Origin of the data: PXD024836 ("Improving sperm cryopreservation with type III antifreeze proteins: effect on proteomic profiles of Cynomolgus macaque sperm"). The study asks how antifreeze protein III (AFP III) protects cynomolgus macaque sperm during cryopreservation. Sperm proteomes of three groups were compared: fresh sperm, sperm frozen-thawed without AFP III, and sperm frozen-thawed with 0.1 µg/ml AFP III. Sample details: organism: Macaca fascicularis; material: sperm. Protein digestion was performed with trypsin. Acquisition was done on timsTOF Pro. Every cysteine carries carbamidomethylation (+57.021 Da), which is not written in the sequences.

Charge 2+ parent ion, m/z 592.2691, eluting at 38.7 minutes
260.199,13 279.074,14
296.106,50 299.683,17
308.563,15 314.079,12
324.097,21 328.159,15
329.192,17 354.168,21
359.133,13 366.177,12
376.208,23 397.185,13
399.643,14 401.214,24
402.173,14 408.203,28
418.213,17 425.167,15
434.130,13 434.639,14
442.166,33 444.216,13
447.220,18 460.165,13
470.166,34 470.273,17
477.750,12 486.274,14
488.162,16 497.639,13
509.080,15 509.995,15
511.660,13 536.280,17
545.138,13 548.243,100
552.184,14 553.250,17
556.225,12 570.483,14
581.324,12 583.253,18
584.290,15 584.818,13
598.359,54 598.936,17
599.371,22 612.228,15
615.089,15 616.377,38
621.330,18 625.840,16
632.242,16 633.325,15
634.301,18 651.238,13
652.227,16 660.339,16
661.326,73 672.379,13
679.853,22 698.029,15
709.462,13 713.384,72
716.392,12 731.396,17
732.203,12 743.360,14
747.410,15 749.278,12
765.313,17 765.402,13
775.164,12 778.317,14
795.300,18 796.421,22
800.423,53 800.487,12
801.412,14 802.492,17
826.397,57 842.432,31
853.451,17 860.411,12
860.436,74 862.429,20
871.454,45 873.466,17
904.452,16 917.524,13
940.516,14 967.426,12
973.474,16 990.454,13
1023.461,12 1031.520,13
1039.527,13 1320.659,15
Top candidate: CYEDGWLIK
ID confidence: high, 98%
Modified residues: only the fixed ones | Chemical formula: C54H78N12O16S | Explained intensity: 16% | Backbone bonds with an ion: 4 of 8 | Measured neutral mass: 1182.524 Da | Peptide ends: one end was not made by the enzyme | Residues whose order the peaks leave open: C1-Y2, G5-L7, I8-K9
Peak assignments: 260.199 is y2; 296.106 is a2; 324.097 is b2; 583.253 is precursor-H2O 2+; 616.377 is y5; 713.384 is y6-H2O; 731.396 is y6; 842.432 is y7-H2O; 860.436 is y7